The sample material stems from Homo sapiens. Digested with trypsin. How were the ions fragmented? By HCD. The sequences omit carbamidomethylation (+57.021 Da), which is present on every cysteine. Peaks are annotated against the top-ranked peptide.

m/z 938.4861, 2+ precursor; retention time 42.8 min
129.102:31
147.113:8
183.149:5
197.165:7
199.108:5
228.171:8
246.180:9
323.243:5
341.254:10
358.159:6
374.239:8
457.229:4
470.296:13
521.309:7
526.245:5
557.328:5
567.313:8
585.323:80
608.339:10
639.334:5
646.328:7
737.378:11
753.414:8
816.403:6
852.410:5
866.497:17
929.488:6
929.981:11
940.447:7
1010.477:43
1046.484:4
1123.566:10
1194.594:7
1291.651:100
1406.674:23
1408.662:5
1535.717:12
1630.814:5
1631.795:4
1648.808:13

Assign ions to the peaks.
147.113: y1 +K, 246.180: y2 +V, 374.239: y4 +GA, 521.309: y5 +F, 608.339: y6 +S, 737.378: y7 +E, 852.410: y8 +D, 1010.477: y10 +AS, 1123.566: y11 +I, 1194.594: y12 +A, 1291.651: y13 +P, 646.328: y13²⁺, 1406.674: y14 +D, 1535.717: y15 +E, 1648.808: y16 +L, 228.171: b2 +KV, 341.254: b3 +L, 470.296: b4 +E, 585.323: b5 +D, 753.414: b7 +PA, 866.497: b8 +I, 129.102: y1-H2O, 1631.795: y16-NH3, 323.243: b3-H2O, 567.313: b5-H2O, 557.328: a5, 929.488: p-H2O²⁺, 929.981: p-NH3²⁺, 358.159: int. LED, 457.229: int. VLED

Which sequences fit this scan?
KVLEDPAIASDESFGAVK
Certainty: 0.99
Not ruled out: none

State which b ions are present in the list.
b2, b3, b4, b5, b7 and b8.